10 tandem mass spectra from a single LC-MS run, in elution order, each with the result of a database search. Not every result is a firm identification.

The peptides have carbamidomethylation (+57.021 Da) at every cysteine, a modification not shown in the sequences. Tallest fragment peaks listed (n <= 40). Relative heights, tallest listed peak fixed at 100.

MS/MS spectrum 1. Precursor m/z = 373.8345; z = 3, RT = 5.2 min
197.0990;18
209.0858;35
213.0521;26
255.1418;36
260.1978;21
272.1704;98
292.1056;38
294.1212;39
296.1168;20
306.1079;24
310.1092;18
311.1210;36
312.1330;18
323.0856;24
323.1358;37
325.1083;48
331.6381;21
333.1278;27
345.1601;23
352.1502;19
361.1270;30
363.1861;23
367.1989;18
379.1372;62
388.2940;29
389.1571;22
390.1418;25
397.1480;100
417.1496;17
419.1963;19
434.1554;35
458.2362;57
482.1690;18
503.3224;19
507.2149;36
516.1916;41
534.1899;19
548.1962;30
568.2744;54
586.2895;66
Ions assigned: -
Proposed peptide: no confident match

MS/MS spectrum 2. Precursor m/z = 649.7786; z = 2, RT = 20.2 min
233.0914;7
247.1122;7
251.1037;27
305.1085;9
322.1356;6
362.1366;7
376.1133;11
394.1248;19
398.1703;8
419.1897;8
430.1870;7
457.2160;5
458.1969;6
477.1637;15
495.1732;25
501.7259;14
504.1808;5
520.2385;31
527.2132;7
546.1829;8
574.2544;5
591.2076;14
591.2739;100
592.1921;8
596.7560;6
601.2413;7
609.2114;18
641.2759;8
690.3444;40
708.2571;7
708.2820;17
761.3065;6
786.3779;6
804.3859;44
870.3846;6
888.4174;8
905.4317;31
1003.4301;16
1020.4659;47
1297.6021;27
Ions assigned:
520.2385 → y4
458.1969 → b4-H2O
761.3065 → b7-H2O
641.2759 → prec-NH3^2
Proposed peptide: MGMRESSDTER (uncertain, 60%); else something else (uncertain, 40%)

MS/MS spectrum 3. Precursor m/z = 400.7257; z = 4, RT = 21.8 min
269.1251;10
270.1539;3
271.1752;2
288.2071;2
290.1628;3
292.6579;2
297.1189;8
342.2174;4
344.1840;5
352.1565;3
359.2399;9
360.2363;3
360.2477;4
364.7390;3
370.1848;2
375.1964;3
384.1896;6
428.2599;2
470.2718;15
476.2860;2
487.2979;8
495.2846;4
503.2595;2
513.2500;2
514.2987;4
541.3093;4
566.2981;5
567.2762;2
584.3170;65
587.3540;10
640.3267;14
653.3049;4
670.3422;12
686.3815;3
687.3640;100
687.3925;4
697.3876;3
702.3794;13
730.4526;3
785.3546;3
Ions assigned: -
Proposed peptide: unknown

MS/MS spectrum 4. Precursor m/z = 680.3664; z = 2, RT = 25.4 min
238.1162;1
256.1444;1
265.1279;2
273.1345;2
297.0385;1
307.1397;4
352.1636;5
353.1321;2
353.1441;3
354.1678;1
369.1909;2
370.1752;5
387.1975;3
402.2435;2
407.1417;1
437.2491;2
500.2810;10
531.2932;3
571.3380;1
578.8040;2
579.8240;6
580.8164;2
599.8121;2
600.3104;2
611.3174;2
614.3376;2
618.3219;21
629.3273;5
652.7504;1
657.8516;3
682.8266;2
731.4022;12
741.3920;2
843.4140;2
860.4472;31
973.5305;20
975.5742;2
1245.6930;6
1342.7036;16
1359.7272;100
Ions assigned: -
Proposed peptide: unassigned

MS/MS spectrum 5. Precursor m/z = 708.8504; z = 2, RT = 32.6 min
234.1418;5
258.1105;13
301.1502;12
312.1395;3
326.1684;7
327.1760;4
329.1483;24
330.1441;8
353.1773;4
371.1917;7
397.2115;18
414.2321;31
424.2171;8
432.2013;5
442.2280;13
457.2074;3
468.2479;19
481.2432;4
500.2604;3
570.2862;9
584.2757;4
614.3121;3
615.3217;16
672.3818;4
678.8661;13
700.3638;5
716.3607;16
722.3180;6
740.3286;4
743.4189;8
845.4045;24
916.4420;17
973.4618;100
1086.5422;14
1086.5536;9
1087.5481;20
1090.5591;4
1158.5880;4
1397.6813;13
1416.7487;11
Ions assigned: -
Proposed peptide: none found
A peptide near this m/z would explain some peaks: GAEALGAETFAYSK, 2+, precursor 707.85. Ions: b3 258.1105, b4 329.1483, y3 397.2115, b5 442.2280, y4 468.2479, b7 570.2862, y6 716.3607, y7 845.4045, y8 916.4420, y9 973.4618, y10 1086.5422

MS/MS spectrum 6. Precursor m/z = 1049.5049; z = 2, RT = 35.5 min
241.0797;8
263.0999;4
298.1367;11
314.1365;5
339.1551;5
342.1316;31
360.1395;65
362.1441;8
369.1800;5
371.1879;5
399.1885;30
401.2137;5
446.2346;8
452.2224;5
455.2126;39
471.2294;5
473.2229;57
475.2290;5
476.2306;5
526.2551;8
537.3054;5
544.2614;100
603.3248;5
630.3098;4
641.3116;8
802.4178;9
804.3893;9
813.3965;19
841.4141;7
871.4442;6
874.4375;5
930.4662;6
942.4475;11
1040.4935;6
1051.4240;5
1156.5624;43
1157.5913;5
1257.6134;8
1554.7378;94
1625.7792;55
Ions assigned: -
Proposed peptide: no confident match

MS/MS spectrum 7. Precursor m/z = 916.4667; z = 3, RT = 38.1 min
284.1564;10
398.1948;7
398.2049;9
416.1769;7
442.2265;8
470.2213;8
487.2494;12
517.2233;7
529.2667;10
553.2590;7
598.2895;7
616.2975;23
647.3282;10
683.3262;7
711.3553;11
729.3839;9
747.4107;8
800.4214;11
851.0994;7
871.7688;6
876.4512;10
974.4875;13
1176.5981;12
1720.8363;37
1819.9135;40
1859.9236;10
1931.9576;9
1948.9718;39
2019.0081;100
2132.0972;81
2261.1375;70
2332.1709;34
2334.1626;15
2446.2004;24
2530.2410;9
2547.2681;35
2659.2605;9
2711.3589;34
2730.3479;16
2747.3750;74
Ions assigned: -
Proposed peptide: no confident match

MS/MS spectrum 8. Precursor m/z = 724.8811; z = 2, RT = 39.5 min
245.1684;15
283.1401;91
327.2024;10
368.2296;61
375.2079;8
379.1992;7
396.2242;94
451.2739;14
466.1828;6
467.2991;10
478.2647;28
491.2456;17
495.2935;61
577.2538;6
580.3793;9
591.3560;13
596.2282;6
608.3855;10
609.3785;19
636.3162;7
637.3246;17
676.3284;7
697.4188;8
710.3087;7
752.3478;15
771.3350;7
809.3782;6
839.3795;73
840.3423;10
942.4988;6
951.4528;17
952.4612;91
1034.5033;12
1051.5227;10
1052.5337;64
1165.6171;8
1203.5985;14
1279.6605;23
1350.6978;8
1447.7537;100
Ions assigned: -
Proposed peptide: not identified

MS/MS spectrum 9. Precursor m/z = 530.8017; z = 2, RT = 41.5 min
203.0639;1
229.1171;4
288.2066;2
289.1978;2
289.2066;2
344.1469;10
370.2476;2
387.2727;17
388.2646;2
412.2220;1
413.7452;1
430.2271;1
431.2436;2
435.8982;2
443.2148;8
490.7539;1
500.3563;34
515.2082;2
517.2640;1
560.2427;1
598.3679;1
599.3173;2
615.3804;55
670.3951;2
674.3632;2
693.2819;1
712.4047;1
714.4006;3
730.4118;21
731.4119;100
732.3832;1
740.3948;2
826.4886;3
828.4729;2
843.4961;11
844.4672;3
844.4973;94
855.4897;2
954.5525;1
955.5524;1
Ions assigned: -
Proposed peptide: no confident match
A peptide near this m/z would explain some peaks: DVIDDLVLR, 2+, precursor 529.30. Ions: y3 387.2727, b4 443.2148, y4 500.3563, y5 615.3804, y6 730.4118, y7 843.4961

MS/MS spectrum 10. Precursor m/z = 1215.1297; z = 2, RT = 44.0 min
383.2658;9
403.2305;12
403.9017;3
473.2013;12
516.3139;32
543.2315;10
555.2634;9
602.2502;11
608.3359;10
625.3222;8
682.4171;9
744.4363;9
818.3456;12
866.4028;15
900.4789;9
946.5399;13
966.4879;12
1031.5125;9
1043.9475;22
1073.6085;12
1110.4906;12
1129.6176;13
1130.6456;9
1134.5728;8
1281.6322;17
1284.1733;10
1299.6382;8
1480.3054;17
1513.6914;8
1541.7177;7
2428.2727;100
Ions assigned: -
Proposed peptide: unidentified
A peptide near this m/z would explain some peaks: AIVVDGAEVESASAGQTVEVLLDR, 2+, precursor 1214.63. Ions: b4 383.2658, y3 403.2305, y4 516.3139, y10 1129.6176, b14 1299.6382

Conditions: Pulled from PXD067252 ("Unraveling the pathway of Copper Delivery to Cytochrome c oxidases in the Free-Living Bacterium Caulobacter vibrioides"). Origin (species): Caulobacter vibrioides NA1000. Experimental condition: strain: NA1000; material: whole cells. Protease used: trypsin. Acquisition instrument: timsTOF Pro.